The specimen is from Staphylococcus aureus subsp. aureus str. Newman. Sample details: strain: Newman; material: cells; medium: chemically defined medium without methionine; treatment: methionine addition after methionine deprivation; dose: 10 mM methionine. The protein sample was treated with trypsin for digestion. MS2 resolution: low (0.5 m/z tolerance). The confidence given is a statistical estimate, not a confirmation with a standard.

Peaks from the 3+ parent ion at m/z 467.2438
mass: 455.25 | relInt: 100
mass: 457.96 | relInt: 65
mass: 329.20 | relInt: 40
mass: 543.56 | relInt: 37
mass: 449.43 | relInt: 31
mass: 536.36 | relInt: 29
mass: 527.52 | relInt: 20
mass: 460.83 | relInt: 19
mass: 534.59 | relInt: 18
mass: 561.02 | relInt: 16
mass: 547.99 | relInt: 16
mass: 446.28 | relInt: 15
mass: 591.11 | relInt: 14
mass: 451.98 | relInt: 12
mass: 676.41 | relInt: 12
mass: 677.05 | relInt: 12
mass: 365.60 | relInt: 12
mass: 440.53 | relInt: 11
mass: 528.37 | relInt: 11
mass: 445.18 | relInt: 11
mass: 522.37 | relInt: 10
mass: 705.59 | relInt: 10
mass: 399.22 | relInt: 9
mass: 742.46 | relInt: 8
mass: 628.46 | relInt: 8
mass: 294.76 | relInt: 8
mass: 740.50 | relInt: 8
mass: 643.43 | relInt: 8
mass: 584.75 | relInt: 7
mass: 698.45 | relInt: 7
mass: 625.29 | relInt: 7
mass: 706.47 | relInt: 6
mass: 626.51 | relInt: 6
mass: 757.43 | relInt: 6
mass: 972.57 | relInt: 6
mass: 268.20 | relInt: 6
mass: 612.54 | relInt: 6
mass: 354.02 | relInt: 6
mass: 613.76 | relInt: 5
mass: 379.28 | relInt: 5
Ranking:
  GKDVEVETNVGPR	0.90
Formula: C58H98N18O22
Theoretical neutral mass: 1398.7103 Da
Intensity explained: 20%
Bond coverage: 4 of 12
Taxon: Staphylococcus aureus
Residues whose order the peaks leave open: G1-V6, T8-N9, G11-R13
Fragment matches:
mz,ion
329.20,y3
536.36,b10²⁺
527.52,b10-H2O²⁺
628.46,b6
643.43,y6
625.29,y6-H2O
757.43,b7
972.57,b9
379.28,b7²⁺